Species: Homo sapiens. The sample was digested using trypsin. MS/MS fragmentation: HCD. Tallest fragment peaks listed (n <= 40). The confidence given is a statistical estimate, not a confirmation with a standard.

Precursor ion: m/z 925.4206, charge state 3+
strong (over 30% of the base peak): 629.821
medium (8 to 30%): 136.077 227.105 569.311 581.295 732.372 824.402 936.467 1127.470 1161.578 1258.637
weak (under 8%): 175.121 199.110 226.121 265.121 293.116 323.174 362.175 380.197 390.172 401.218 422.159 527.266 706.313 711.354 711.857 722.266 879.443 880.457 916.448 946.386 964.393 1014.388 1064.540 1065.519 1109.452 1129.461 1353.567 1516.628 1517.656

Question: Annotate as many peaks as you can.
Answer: 136.077 [imm. Y]; 175.121 [y1]; 199.110 [PE-CO internal]; 226.121 [PQ internal]; 227.105 [PE internal]; 265.121 [a2]; 293.116 [b2]; 323.174 [PPQ internal]; 380.197 [PPQG internal]; 390.172 [PEY internal]; 401.218 [y3]; 422.159 [b3]; 527.266 [PPQGF internal]; 569.311 [y5]; 581.295 [y10^2]; 629.821 [y11^2]; 711.354 [y12^2]; 711.857 [y12^2 iso1]; 732.372 [y6]; 824.402 [y14^2]; 879.443 [y7]; 936.467 [y8]; 1014.388 [b9]; 1109.452 [b10-H2O]; 1127.470 [b10]; 1161.578 [y10]; 1258.637 [y11]; 1353.567 [b12]; 1516.628 [b13]

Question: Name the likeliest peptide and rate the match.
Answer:
1. YEEYGGGEELPEYPPQGFYPAPER [99%]

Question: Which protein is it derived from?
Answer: Lysyl oxidase homolog 1 (LOXL1, Q08397), residues 234 to 257.

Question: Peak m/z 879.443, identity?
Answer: You are looking at y7 at m/z 879.443, which corresponds to the last 7 residues (FYPAPER), charge 1+.

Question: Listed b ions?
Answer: b2, b3, b9, b10, b12 and b13.